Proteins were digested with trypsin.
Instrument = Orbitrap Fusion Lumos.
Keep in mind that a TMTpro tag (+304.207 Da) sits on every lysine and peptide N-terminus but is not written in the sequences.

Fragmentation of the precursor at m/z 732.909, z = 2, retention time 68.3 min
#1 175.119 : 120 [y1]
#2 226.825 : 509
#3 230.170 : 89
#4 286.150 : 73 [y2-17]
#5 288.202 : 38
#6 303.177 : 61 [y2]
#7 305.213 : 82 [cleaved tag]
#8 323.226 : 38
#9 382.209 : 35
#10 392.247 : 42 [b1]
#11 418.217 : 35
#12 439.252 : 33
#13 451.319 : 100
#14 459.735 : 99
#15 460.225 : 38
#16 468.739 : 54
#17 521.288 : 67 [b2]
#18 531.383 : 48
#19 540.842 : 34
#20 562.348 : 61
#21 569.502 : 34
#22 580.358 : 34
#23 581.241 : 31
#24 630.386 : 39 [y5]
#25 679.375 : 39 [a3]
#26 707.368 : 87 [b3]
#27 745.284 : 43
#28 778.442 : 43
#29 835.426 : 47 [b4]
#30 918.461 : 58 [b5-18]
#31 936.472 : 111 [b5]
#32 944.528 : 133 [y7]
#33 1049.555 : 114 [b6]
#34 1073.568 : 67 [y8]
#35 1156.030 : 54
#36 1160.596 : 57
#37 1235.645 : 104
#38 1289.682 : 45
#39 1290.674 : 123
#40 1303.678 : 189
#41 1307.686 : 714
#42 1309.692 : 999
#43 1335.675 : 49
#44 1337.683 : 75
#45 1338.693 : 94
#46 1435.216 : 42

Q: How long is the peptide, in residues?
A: The peptide is 9 residues long.

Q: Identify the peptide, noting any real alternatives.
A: SEWQTLIQR
Posterior probability: 0.99

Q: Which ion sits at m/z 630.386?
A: The identity of the m/z 630.386 peak is y5: the last 5 residues (TLIQR), charge 1+.